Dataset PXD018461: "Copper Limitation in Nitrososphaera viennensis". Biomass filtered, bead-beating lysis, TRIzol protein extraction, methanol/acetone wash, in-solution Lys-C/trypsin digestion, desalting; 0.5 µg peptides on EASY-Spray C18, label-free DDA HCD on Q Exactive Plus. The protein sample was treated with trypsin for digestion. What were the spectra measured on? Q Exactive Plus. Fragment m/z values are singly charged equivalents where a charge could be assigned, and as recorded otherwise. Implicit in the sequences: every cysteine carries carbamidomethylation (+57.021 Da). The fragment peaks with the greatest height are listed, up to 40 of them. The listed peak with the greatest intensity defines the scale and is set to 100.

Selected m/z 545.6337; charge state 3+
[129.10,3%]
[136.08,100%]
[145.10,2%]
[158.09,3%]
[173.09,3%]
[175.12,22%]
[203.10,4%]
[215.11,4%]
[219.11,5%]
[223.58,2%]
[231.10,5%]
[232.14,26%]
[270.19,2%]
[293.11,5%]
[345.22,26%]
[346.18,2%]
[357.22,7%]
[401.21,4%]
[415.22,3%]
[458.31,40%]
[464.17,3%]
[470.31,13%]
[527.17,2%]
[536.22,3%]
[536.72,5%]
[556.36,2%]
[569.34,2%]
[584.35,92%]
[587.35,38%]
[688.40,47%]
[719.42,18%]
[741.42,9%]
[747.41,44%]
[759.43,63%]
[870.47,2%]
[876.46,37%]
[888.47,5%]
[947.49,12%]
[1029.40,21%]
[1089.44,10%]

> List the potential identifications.
* RISLNYEATELIGR [0.99]

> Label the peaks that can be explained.
imm(Y) at 136.08 | int AT-28 at 145.10 | y1-17 at 158.09 | int AT at 173.09 | y1 at 175.12 | int TE-28 at 203.10 | y2-17 at 215.11 | int TE at 231.10 | y2 at 232.14 | b2 at 270.19 | int YE at 293.11 | y3 at 345.22 | b3 at 357.22 | int ATEL at 415.22 | y4 at 458.31 | b4 at 470.31 | a5 at 556.36 | y5-18 at 569.34 | b5 at 584.35 | y5 at 587.35 | y6 at 688.40 | a6 at 719.42 | y7-18 at 741.42 | b6 at 747.41 | y7 at 759.43 | y8-18 at 870.47 | b7 at 876.46 | y8 at 888.47 | b8 at 947.49

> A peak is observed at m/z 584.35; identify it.
m/z 584.35 is labelled b5, which refers to the first 5 residues (RISLN), charge 1+.

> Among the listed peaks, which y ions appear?
y1, y2, y3, y4, y5, y6, y7 and y8.

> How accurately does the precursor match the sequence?
The m/z should be 545.6335 in theory, so the error is +0.3 ppm.

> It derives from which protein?
Uncharacterized protein (NVIE_013300, A0A060HQW8), residues 47 to 60.